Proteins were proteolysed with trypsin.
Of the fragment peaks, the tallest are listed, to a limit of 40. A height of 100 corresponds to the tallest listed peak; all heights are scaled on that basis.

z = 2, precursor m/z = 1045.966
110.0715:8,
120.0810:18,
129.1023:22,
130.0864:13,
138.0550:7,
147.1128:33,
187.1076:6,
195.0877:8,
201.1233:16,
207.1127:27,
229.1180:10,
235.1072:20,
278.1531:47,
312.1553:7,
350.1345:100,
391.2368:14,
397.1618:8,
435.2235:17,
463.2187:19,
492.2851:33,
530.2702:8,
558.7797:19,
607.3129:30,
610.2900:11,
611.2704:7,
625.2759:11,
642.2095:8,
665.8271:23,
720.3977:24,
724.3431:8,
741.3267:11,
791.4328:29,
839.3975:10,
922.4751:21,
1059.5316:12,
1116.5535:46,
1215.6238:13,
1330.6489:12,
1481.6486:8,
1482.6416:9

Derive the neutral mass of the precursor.
2089.917 Da = 2 × (m/z − 1.00728).

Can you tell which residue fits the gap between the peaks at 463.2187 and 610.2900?
A residue mass of 147.0684, that of phenylalanine (F), matches the observed gap of 147.0713.

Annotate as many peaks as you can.
147.1128 y1 +K, 278.1531 y2 +M, 391.2368 y3 +L, 492.2851 y4 +T, 607.3129 y5 +D, 720.3977 y6 +L, 791.4328 y7 +A, 922.4751 y8 +M, 1059.5316 y9 +H, 530.2702 y9 2+, 1116.5535 y10 +G, 558.7797 y10 2+, 1215.6238 y11 +V, 1330.6489 y12 +D, 665.8271 y12 2+, 1481.6486 y13 +C[Trioxidation], 741.3267 y13 2+, 235.1072 b2 +SF, 350.1345 b3 +D, 463.2187 b4 +I, 610.2900 b5 +F, 129.1023 y1-H2O, 130.0864 y1-NH3, 207.1127 a2, 435.2235 a4, 195.0877 int GH, 201.1233 int DI-CO, 229.1180 int DI, 110.0715 imm(H), 120.0810 imm(F), 1482.6416 y13 M+1

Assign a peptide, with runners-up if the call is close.
SFDIFC[Trioxidation]DVGHMALDTLMK
Conf.: fairly confident, 90%

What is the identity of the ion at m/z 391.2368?
The ion at m/z 391.2368 is y3, corresponding to the last 3 residues (LMK), charge 1+.

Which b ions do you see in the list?
b2, b3, b4 and b5.

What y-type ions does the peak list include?
y1, y2, y3, y4, y5, y6, y7, y8, y9, y10, y11, y12 and y13.